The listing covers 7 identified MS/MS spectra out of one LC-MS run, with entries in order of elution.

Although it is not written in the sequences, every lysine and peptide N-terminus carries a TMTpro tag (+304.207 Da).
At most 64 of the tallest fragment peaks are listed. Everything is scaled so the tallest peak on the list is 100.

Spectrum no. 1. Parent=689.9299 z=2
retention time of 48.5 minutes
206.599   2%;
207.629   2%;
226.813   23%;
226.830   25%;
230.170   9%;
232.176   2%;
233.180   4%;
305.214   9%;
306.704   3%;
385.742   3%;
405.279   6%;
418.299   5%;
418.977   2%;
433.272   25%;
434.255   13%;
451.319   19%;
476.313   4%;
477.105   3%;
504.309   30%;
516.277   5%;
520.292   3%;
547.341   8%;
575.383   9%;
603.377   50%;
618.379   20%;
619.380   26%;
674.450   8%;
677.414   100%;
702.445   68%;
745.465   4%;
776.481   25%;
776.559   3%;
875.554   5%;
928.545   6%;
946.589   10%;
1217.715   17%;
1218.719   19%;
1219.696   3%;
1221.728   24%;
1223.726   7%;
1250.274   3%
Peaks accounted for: 305.214: whole tag, 405.279: a1, 433.272: b1, 451.319: y1, 476.313: a2, 504.309: b2, 575.383: a3, 603.377: b3, 674.450: a4, 677.414: y3, 702.445: b4, 776.481: y4, 875.554: y5, 928.545: b6, 946.589: y6
Peptide matches:
1) QAVVPEK (near certain, 98%)
Mass error: -1.8 ppm
Cleavages seen: 5 of 6
Taxon: Bdellovibrio bacteriovorus

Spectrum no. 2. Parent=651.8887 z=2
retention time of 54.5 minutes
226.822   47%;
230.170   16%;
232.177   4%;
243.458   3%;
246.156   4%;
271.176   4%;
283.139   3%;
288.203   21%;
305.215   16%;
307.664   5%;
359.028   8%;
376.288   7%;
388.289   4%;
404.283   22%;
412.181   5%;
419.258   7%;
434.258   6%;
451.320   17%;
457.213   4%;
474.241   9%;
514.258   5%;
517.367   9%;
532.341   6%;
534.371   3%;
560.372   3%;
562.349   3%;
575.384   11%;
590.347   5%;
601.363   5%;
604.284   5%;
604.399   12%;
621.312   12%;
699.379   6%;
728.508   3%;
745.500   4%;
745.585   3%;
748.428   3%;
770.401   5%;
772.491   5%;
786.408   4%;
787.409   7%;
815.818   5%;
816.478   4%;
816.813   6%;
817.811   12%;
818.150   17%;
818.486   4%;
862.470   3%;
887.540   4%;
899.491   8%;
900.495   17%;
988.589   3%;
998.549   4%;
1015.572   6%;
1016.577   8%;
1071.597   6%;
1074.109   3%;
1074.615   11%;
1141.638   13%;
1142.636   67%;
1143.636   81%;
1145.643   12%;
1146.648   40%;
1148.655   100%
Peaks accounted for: 271.176: y2-NH3, 288.203: y2, 305.215: whole tag, 376.288: a1, 404.283: b1, 514.258: y4-NH3, 517.367: b2, 604.399: b3, 699.379: y6, 772.491: b5, 786.408: y7, 899.491: y8, 998.549: b7-NH3, 1015.572: b7
Peptide matches:
1) VISPANEIR (very likely, 90%)
Mass error: +0.0 ppm
Cleavages seen: 5 of 8

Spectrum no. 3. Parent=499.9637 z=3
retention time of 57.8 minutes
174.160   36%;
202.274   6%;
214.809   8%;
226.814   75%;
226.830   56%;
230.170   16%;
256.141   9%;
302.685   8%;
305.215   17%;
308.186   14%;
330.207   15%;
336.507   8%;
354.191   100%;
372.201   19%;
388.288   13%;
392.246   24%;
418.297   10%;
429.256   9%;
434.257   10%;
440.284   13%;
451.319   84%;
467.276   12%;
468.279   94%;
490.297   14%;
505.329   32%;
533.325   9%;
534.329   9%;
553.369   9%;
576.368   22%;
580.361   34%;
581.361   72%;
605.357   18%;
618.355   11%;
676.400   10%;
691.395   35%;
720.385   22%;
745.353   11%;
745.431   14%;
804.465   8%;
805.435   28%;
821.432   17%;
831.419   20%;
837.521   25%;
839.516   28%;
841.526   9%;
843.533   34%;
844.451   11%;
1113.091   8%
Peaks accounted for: 305.215: whole tag, 392.246: b1, 451.319: y1, 505.329: b2, 576.368: b3, 580.361: y2, 691.395: b4, 805.435: b5
Peptide matches:
1) SLADNLEK (near certain, 99%)
Mass error: -0.2 ppm
Cleavages seen: 7 of 7
Taxon: Bdellovibrio bacteriovorus

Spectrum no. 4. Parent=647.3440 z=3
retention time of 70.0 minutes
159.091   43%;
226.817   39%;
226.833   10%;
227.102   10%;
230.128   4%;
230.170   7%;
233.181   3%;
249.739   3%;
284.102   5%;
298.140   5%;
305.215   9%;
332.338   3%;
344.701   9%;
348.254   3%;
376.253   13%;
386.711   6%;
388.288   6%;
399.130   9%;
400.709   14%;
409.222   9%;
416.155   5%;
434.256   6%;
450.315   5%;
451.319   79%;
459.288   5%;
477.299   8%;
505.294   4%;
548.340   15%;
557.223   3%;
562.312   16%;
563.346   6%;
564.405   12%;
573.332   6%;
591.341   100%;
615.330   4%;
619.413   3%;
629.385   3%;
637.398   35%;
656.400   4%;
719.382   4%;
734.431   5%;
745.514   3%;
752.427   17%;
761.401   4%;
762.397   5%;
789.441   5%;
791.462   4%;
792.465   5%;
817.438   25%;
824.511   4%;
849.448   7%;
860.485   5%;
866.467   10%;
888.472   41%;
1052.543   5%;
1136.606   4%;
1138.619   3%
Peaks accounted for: 159.091: immonium W, 227.102: internal PE, 298.140: internal PEA, 305.215: whole tag, 348.254: a1, 376.253: b1, 416.155: internal WND, 451.319: y1, 459.288: b2-H2O, 477.299: b2, 563.346: a3, 573.332: b3-H2O, 591.341: b3, 637.398: y2, 752.427: y3, 789.441: a5, 817.438: b5, 849.448: y4-NH3, 866.467: y4, 888.472: b6, 1052.543: y5
Peptide matches:
1) ATNPEAWNDWK (near certain, 99%)
Mass error: +0.9 ppm
Cleavages seen: 9 of 10
Taxon: Bdellovibrio bacteriovorus

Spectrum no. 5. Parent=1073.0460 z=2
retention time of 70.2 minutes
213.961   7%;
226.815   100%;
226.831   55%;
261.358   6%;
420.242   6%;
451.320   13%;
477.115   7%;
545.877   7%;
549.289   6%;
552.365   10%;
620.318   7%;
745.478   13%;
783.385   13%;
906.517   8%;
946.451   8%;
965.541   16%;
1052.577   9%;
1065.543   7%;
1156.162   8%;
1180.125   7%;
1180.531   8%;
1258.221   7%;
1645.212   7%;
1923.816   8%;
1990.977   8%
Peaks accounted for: 420.242: b1, 451.320: y1, 549.289: b2, 552.365: y2, 620.318: b3, 783.385: b4, 946.451: b5, 965.541: y6, 1052.577: y7, 1180.531: b7
Peptide matches:
1) DEAYYFSPQGMTK (near certain, 99%)
Mass error: +1.4 ppm
Cleavages seen: 9 of 12
Taxon: Bdellovibrio bacteriovorus

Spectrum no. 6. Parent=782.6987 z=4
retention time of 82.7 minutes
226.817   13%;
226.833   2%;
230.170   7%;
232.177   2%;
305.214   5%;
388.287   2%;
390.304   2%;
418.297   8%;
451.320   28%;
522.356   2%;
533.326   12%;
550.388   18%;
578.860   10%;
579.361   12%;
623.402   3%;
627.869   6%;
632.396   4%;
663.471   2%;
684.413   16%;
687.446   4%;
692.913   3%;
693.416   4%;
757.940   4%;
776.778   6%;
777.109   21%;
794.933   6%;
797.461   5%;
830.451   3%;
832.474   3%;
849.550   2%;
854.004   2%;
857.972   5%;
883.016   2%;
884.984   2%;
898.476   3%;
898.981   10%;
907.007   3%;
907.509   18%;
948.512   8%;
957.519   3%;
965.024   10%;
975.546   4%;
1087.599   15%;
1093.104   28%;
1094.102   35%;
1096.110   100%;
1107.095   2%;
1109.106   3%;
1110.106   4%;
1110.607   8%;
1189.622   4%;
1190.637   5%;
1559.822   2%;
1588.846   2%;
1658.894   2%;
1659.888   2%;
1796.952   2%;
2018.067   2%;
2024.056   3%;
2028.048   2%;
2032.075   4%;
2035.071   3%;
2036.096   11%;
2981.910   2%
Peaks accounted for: 305.214: whole tag, 451.320: y1, 550.388: y2, 627.869: b6(2+), 663.471: y3, 684.413: b7(2+), 797.461: b9(2+), 854.004: b10(2+), 975.546: b13(2+)
Peptide matches:
1) MATDVKLPELGEGVTEGELVK (near certain, 99%)
Mass error: -0.3 ppm
Cleavages seen: 8 of 20
Taxon: Bdellovibrio bacteriovorus

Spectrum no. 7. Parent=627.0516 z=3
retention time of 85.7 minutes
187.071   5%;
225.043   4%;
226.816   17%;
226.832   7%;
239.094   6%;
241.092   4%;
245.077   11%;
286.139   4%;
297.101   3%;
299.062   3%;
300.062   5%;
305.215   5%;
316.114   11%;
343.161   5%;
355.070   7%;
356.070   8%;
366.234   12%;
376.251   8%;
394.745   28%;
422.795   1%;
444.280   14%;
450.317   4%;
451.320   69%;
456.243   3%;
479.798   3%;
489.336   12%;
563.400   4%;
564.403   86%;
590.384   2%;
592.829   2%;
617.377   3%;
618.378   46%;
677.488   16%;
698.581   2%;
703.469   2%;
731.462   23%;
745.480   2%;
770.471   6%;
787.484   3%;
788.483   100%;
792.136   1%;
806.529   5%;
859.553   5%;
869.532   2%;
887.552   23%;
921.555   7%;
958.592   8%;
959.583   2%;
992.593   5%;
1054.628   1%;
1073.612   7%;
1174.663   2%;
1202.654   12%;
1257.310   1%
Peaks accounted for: 187.071: internal AD, 245.077: internal DE, 286.139: internal VAD, 305.215: whole tag, 316.114: internal ADE, 343.161: internal GVAD, 376.251: b1, 451.320: y1, 489.336: b2, 564.403: y2, 590.384: a3, 618.378: b3, 677.488: y3, 703.469: a4, 731.462: b4, 770.471: b5-H2O, 788.483: b5, 806.529: y4, 859.553: a6, 869.532: b6-H2O, 887.552: b6, 921.555: y5, 958.592: b7, 992.593: y6, 1073.612: b8, 1174.663: a9, 1202.654: b9
Peptide matches:
1) AIELGVADEILK (near certain, 99%)
Mass error: +0.4 ppm
Cleavages seen: 11 of 11
Taxon: Bdellovibrio bacteriovorus

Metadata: Species sampled: Bdellovibrio bacteriovorus HD100. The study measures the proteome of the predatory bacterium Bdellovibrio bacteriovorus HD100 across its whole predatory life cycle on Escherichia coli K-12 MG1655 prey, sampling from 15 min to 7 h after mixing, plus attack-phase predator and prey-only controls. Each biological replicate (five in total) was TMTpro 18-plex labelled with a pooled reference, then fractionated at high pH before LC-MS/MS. Sample details: strain: HD100 and K-12 MG1655; material: cell pellet; genotype: wild type; medium: Ca/HEPES buffer. The protein sample was treated with trypsin for digestion. Measurements were performed with Orbitrap Fusion Lumos as the instrument.